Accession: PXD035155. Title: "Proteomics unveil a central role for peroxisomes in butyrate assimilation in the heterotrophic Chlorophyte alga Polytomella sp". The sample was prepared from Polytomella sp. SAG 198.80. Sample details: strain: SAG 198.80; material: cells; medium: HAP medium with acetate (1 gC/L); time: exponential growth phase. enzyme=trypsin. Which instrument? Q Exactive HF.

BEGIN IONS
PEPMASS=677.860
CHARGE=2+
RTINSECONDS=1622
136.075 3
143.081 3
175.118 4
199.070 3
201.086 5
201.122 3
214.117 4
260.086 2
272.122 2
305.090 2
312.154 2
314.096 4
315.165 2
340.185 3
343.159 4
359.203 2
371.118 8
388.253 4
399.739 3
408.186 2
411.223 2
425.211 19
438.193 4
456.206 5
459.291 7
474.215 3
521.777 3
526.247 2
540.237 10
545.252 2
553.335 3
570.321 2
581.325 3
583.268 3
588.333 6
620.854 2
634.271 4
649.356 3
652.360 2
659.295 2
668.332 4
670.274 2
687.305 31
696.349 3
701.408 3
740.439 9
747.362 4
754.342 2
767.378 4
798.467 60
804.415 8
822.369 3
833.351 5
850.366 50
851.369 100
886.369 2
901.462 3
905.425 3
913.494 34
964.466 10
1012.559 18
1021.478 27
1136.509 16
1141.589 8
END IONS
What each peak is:
143.081: b2+
201.122: y2-NH3+
214.117: b3+
272.122: AAE internal
312.154: VDP internal
315.165: a4+
340.185: PLE internal
343.159: b4+
388.253: y4+
399.739: y8++
411.223: PLEA internal
459.291: y5+
570.321: y6-H2O+
581.325: PLEAGL internal
588.333: y6+
701.408: y7+
767.378: b8+
798.467: y8+
913.494: y9+
1012.559: y10+
1141.589: y11+
Shortlist:
- AAAEVDPLEAGLAK [confident]
Modifications: none; Formula: C59H99N15O21; Monoisotopic mass: 1353.7140 Da; Bonds covered: 9 of 13; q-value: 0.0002; Precursor neutral mass: 1353.705 Da; Residues whose order the peaks leave open: G11-K14